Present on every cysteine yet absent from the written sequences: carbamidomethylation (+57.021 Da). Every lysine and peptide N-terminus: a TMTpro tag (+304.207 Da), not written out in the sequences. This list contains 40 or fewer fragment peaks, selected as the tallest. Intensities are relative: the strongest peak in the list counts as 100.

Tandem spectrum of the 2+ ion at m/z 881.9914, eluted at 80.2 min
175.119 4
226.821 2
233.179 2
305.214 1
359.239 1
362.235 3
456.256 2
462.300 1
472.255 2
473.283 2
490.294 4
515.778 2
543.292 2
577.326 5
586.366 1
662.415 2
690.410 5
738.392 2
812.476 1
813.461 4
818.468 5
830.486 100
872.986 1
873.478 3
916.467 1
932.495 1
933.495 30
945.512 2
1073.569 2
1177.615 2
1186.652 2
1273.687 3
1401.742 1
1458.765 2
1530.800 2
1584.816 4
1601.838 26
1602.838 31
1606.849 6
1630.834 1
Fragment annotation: y1 175.12 | y3 359.24 | y4 473.28 | y5 586.37 | y7 830.49 | y8 945.51 | y9 1073.57 | y10 1186.65 | y11 1273.69 | y12 1401.74 | b1 362.24 | b2 490.29 | b3 577.33 | b4 690.41 | b5 818.47 | b6 933.50 | b8 1177.62 | y4-NH3 456.26 | y7-NH3 813.46 | b6-NH3 916.47 | b11-NH3 1458.77 | a2 462.30 | a4 662.42 | p-H2O 2+ 872.99 | p-NH3 2+ 873.48 | internal PFLN 472.26 | internal PFLNA 543.29 | whole tag 305.21
Peptide call: GQSLQDPFLNALR (prob. 0.99)
Chemical formula: C72[13C]7H128N20[15N]2O23 | Precursor error: -0.9 ppm | Intensity explained: 71% | Observed mass: 1761.968 Da

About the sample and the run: Proteins were proteolysed with trypsin. MS/MS acquired on Orbitrap Fusion Lumos.